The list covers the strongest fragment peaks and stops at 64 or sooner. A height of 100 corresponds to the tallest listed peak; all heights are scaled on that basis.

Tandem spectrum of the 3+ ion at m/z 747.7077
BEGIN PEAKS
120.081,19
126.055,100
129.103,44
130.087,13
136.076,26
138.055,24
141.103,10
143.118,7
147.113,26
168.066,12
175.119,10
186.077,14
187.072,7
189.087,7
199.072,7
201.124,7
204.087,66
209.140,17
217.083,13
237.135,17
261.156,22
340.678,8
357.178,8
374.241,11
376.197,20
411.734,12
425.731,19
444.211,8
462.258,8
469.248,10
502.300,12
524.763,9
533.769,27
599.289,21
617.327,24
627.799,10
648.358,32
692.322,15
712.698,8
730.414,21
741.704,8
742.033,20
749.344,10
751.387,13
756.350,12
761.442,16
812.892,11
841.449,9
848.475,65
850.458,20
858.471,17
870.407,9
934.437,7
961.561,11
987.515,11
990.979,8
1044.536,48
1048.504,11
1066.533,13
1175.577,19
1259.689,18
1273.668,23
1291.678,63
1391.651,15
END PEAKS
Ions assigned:
y1 +K	147.113
y2 +N	261.156
y3 +L	374.241
y4 +Q	502.300
y5 +D	617.327
y6 +L	730.414
y7 +Q	858.471
y8 +E	987.515
y9 +G	1044.536
y10 +M	1175.577
y12 +SE	1391.651
b2++ +KK	129.103
b5++ +H[+57.0215]ND	340.678
b6 +A	751.387
b6++	376.197
b7 +V	850.458
b7++	425.731
b8++ +S	469.248
b9 +E	1066.533
b9++	533.769
b10++ +M	599.289
b11++ +G	627.799
b12++ +E	692.322
b13++ +Q	756.350
b14++ +L	812.892
b15++ +D	870.407
b16++ +Q	934.437
b17++ +L	990.979
y1-NH3	130.087
y7-NH3	841.449
b9-H2O++	524.763
p-H2O+++	741.704
p-NH3+++	742.033
internal DA	187.072
internal SE-CO	189.087
internal SE-H2O	199.072
internal SE	217.083
internal QLD	357.178
Peptide call: KKH[+57.0215]NDAVSEMGEQLDQLNK
Probability correct: 35%
Alternatives: [+57.0215]-KKHNDAVSEMGEQLDQLNK (20%); KKHND[+57.0215]AVSEMGEQLDQLNK (5%); KK[+57.0215]HNDAVSEMGEQLDQLNK (5%)
Localization is not certain.
Observed mass: 2240.101 Da

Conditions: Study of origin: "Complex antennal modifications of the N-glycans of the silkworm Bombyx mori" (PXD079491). The sample was sourced from Bombyx mori. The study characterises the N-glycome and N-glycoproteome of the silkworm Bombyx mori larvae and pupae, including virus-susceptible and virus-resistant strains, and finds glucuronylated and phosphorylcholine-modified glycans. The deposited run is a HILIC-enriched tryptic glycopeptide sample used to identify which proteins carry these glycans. Recorded for this sample: extract: HILIC glycopeptide enrichment, trypsin in-solution digest. The proteins had been digested by trypsin. Precursors were fragmented using HCD; instrument: Q Exactive HF.